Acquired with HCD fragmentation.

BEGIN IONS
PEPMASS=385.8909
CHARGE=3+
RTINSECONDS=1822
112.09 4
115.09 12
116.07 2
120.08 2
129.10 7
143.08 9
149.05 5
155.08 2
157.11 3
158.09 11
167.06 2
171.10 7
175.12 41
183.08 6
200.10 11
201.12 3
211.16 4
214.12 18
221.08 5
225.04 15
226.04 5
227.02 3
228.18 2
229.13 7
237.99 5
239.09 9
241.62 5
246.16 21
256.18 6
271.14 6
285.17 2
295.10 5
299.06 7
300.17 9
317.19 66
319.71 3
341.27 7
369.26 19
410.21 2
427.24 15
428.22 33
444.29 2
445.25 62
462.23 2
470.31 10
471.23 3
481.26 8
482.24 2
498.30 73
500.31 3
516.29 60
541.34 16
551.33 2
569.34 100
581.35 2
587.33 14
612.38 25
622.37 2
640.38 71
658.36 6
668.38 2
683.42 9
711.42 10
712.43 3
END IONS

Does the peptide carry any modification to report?
None.

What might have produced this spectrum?
RVLEAAAQAAR
How sure: confident, 99%

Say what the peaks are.
Imm-R-NH3 112.09
int AA-CO 115.09
b2-NH3++ 120.08
int AA 143.08
y1-H2O 157.11
y1-NH3 158.09
y1 175.12
int AQ 200.10
a2 228.18
y2-NH3 229.13
y2 246.16
b2 256.18
int AAQ 271.14
b5++ 285.17
y3-NH3 300.17
y3 317.19
a3 341.27
b3 369.26
y4-H2O 427.24
y4-NH3 428.22
y4 445.25
a4 470.31
b4 498.30
y5 516.29
a5 541.34
b5-H2O 551.33
b5 569.34
y6 587.33
a6 612.38
b6-H2O 622.37
b6 640.38
y7 658.36
a7 683.42
b7 711.42

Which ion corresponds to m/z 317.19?
That peak, m/z 317.19, is y3: the last 3 residues (AAR), charge 1+.